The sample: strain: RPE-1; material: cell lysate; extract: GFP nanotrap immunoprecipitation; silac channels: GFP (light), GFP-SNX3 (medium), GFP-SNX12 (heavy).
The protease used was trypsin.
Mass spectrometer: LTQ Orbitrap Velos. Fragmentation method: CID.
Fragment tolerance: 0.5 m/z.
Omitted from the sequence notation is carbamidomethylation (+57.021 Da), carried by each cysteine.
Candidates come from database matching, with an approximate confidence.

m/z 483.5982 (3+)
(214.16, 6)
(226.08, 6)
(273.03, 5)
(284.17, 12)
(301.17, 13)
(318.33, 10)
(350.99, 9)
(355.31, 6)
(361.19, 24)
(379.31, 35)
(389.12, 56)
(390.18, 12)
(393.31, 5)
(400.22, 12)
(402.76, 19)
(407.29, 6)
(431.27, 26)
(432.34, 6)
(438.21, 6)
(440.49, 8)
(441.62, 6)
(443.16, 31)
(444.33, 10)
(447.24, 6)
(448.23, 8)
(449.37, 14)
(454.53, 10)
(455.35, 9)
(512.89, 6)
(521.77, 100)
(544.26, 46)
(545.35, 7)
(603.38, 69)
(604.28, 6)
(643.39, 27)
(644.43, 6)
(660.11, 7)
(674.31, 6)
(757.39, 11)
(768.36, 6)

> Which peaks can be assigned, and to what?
{"318.33": "y2 +HR(+6)", "431.27": "y3 +L", "544.26": "y4 +L", "643.39": "y5 +V", "757.39": "y6 +N", "379.31": "y6^2", "521.77": "y8^2 +VW", "603.38": "y9^2 +Y", "402.76": "y9^3", "407.29": "b3 +ENY", "301.17": "y2-NH3", "226.08": "b2-H2O", "389.12": "b3-H2O", "674.31": "b5-H2O", "390.18": "b3-H2O isotope", "432.34": "y3 isotope", "545.35": "y4 isotope", "644.43": "y5 isotope"}

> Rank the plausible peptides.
{"ENYVWNVLLHR(+6)": "99%"}